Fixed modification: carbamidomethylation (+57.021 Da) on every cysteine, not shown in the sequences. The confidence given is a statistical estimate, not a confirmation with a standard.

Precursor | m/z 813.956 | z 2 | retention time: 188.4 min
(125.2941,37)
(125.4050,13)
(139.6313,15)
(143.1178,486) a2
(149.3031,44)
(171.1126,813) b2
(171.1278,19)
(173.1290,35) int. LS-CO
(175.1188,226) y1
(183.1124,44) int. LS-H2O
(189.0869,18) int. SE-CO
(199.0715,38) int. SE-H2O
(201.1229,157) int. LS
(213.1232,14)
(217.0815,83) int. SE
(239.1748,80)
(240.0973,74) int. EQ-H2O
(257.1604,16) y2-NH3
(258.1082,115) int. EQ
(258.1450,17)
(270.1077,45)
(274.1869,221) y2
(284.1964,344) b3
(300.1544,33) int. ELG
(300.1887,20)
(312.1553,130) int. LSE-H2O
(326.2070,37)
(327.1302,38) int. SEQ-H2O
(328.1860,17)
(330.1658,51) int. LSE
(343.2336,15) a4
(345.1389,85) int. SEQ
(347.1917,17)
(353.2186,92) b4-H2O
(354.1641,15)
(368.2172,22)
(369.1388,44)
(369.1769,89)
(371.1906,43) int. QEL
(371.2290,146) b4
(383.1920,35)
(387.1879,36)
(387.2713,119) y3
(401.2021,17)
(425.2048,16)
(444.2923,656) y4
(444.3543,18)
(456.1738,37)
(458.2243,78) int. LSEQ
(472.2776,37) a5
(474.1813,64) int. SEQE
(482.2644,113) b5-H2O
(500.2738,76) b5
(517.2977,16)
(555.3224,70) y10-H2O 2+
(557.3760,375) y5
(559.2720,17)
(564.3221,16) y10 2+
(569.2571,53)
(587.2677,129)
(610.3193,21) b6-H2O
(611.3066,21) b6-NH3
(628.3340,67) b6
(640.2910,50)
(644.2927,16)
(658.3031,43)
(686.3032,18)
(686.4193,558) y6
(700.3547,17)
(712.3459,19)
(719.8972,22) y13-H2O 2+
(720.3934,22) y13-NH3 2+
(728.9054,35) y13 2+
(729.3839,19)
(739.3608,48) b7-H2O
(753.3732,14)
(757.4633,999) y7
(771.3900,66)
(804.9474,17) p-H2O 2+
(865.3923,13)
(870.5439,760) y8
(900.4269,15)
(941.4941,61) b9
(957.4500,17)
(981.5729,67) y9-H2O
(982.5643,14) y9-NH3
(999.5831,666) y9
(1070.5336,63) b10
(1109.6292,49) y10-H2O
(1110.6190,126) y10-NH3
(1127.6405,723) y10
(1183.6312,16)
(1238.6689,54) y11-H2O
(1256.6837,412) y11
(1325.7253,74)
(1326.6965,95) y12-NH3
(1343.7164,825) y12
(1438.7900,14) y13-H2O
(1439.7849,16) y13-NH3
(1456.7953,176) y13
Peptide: AVLSEQELAELGIVR
Probability: 99%
Lower-ranked matches: none close
Modifications: none | Elemental formula: C71H123N19O24 | Calculated monoisotopic mass: 1625.8988 Da | Intensity explained: 89% | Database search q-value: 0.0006 | Precursor neutral mass: 1625.897 Da

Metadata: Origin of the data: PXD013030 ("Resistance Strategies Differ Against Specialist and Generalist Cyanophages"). Sample details: organism: Synechococcus; treatment: cyanophage infection. Proteins were proteolysed with trypsin. Note that the data were acquired on Q Exactive with HCD fragmentation.